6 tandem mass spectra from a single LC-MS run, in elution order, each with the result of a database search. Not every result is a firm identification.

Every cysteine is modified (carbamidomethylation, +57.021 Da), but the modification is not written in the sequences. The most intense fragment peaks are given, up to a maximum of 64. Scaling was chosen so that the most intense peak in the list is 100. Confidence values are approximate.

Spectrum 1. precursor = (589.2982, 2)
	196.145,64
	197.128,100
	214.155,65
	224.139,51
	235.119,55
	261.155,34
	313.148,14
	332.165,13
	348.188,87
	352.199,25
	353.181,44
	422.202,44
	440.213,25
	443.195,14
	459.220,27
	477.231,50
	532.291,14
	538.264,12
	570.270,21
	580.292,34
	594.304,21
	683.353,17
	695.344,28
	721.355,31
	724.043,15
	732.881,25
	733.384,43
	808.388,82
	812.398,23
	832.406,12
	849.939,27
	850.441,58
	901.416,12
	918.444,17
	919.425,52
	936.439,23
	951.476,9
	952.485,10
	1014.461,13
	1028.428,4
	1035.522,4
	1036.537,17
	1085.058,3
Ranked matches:
- QLQSMLESNK, probability 99%
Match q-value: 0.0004
Protein's organism: Salmo salar
Measured neutral mass: 1176.582 Da
Order not fixed by the main ion series: Q1-L2, M5-L6, N9-K10
Matched peaks:
214.155: a2
224.139: b2-H2O
261.155: y2
332.165: internal SML
348.188: y3
352.199: b3-H2O
353.181: b3-NH3
440.213: b4-NH3
459.220: y4-H2O
477.231: y4
570.270: b5-H2O
580.292: p-H2O++
683.353: b6-H2O
721.355: y6
808.388: y7
812.398: b7-H2O
918.444: y8-H2O
919.425: y8-NH3
936.439: y8
1014.461: b9-NH3

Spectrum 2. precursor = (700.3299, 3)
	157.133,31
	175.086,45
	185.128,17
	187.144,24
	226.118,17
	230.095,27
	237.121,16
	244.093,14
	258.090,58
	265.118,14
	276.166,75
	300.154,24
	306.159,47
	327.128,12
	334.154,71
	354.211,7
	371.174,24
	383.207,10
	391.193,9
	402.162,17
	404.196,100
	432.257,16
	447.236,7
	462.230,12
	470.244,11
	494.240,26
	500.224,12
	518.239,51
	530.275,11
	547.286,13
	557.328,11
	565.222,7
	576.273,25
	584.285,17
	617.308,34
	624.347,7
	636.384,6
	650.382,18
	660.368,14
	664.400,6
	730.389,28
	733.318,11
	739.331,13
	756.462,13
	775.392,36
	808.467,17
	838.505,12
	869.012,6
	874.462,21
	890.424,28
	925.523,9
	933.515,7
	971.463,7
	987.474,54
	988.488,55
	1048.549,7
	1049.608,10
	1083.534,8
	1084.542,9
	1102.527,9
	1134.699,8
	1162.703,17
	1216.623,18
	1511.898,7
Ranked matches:
- FWLTYTGQDPCLVNPCK, probability 99%
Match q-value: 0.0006
Protein's organism: Salmo salar
Measured neutral mass: 2097.968 Da
Order not fixed by the main ion series: F1-W2, T4-D9, P15-K17
Matched peaks:
306.159: a2
334.154: b2
371.174: internal PCL
402.162: internal TGQD
404.196: y3
447.236: b3
470.244: internal PCLV
494.240: y8++
518.239: y4
530.275: b4-H2O
584.285: internal PCLVN
617.308: y5
730.389: y6
890.424: y7
987.474: y8

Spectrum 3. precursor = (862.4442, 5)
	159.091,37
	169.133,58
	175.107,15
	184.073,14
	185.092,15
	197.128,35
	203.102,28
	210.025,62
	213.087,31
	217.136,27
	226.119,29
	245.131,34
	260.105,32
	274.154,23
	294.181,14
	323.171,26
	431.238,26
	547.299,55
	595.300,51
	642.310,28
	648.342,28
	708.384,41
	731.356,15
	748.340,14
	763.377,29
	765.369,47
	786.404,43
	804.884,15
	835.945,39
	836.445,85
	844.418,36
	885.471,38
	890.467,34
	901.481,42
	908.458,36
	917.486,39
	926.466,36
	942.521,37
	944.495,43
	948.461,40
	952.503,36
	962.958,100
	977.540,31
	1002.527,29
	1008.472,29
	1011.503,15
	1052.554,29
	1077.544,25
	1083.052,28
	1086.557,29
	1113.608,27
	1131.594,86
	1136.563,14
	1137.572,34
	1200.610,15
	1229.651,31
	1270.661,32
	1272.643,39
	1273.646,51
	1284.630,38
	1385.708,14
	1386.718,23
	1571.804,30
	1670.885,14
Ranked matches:
- TTSSGNILQLSHPLN[Deamidated]SEAPVGSYAIVVWIGENKIYHHFK, probability 40%
- TTSSGN[Deamidated]ILQLSHPLNSEAPVGSYAIVVWIGENKIYHHFK, probability 30%
- TTSSGNILQ[Deamidated]LSHPLNSEAPVGSYAIVVWIGENKIYHHFK, probability 10%
Protein's organism: Salmo salar
Measured neutral mass: 4307.185 Da
Matched peaks for the leading candidate:
159.091: W immonium
175.107: a2
185.092: b2-H2O
203.102: b2
294.181: y2
431.238: y3
731.356: y5
786.404: y12++
835.945: y13++
885.471: y14++
926.466: b18++
977.540: y16++
1272.643: y10
1273.646: y10 isotope
1385.708: y11
1386.718: y11 isotope
1571.804: y12
1670.885: y13

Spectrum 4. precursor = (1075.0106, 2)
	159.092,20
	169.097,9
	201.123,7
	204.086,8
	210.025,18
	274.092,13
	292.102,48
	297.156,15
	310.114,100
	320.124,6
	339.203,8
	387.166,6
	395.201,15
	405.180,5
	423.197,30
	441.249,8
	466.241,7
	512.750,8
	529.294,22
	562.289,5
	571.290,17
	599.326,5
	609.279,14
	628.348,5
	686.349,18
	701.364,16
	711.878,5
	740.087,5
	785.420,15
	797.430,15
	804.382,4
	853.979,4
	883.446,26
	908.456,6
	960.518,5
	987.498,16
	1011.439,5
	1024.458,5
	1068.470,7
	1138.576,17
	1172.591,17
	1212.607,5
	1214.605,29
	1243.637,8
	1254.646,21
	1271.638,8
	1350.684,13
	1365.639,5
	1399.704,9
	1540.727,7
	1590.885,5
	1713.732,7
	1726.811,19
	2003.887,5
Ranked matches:
- GDHLWN[Ammonia-loss]GFTGPAQVSSAFFK, probability 35%
Measured neutral mass: 2148.007 Da
Matched peaks:
159.092: W immonium
169.097: internal PA
292.102: b3-H2O
297.156: internal PAQ
310.114: b3
395.201: a4
405.180: b4-H2O
423.197: b4
441.249: y3
599.326: y5
609.279: b5
686.349: y6
785.420: y7
1011.439: b9
1068.470: b10
1138.576: y11
1540.727: y15
1726.811: y16

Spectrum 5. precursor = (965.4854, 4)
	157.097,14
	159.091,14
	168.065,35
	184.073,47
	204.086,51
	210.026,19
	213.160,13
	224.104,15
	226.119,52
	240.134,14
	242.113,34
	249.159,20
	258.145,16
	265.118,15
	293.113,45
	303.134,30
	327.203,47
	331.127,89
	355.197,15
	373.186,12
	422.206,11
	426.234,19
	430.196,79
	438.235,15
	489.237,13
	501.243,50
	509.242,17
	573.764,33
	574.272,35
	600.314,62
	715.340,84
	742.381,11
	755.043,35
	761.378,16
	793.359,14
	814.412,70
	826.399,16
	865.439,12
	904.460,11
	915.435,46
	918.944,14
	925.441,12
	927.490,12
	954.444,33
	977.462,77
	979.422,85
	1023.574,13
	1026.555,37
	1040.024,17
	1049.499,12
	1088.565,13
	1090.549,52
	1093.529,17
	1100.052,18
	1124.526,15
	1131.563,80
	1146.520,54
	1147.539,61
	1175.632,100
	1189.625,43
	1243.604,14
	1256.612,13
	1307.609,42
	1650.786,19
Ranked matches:
- LVPQFQVDVYIYEPSGIASVETLNTLGEHFSGM[Oxidation]AK via the M+3 peak, probability 90%
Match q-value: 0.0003
Protein's organism: Salmo salar
Measured neutral mass: 3857.912 Da (M+3 peak)
Order not fixed by the main ion series: L1-V2, P3-D8, I11-E13, P14-I17, S19-V20, T22-L23, N24-L26, G27-E28, H29-F30, G32-K35
Matched peaks:
213.160: b2
224.104: internal PSG-H2O
240.134: internal SGI-H2O
242.113: internal PSG
258.145: internal SGI
355.197: internal PSGI
373.186: internal PQF
422.206: y4
426.234: internal PSGIA
501.243: internal PQFQ
509.242: y5
600.314: internal PQFQV
715.340: internal PQFQVD
761.378: y14++
793.359: y7
915.435: y9-CH4SO
918.944: y17++
927.490: b8
954.444: y18++
979.422: y9
1026.555: b9
1131.563: y22++
1189.625: b10
1243.604: y12-CH4SO
1307.609: y12
1650.786: y15

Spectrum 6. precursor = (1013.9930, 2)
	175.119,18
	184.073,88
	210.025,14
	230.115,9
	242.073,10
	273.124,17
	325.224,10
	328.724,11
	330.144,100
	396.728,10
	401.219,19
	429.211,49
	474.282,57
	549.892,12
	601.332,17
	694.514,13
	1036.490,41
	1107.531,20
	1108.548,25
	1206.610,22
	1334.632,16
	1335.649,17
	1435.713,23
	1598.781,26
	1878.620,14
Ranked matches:
- [Formyl]-FPGVYTQVAHYFDWIR, probability 85%
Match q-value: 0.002
Protein's organism: Salmo salar
Measured neutral mass: 2025.971 Da
Order not fixed by the main ion series: F1-P2, T6-Q7, H10-D13, W14-I15
Matched peaks:
175.119: y1
230.115: internal TQ
273.124: b2
330.144: b3
401.219: a4
429.211: b4
474.282: y3
1036.490: y7
1107.531: y8
1206.610: y9
1435.713: y11
1598.781: y12

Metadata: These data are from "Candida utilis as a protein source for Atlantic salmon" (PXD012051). Source organism: Salmo salar. Proteolytic enzyme: trypsin. Spectra were acquired on Q Exactive.